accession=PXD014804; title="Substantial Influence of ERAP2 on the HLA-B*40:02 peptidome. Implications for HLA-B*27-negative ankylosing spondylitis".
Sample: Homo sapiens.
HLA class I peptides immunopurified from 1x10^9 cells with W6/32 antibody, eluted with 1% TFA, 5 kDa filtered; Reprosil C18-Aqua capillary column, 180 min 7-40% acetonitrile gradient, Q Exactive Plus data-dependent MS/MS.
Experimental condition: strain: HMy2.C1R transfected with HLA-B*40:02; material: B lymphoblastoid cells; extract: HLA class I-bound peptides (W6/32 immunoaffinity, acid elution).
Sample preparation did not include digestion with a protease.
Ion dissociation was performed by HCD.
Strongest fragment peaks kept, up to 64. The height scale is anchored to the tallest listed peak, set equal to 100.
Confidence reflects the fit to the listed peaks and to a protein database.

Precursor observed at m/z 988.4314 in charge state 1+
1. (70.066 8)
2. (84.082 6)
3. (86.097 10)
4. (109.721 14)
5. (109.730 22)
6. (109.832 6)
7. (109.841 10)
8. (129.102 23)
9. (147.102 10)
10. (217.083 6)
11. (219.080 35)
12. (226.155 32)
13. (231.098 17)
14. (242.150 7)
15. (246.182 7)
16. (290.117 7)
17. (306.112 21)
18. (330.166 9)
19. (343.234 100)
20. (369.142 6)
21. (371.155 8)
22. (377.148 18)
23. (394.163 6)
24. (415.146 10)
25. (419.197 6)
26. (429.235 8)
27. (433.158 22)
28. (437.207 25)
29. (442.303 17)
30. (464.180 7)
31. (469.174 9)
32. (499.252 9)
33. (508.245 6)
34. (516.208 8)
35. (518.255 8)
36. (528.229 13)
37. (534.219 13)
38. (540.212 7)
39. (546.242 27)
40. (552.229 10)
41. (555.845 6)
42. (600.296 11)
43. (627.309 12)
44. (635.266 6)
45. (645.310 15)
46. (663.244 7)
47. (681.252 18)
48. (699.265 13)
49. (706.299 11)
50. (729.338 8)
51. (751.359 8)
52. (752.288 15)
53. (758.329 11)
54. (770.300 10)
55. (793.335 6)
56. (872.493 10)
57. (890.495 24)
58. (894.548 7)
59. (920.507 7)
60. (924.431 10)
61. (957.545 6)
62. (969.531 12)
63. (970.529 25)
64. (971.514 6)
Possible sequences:
* TEYSAM(ox)ASL, probability 0.99
Modified residues: oxidation on M6 | Chemical formula: C41H65N9O17S | Calculated monoisotopic mass: 987.4219 Da | Precursor mass error: +2.2 ppm | Share of listed intensity explained: 21% | From protein: Paired box protein Pax-5 (PAX5, Q02548) | Location: 262-270 | Taxon: Homo sapiens | Observed mass: 987.424 Da | Residues whose order the peaks leave open: T1-E2, S8-L9
Ion assignments: y4 (437.21); y5 (508.25); y7 (758.33); b2 (231.10); b3 (394.16); b5 (552.23); b6 (699.27); b7 (770.30); y4-H2O (419.20); b5-H2O (534.22); b6-CH4SO (635.27); b6-H2O (681.25); b7-H2O (752.29); b8-CH4SO (793.34); prec-CH4SO (924.43); imm L/I (86.10)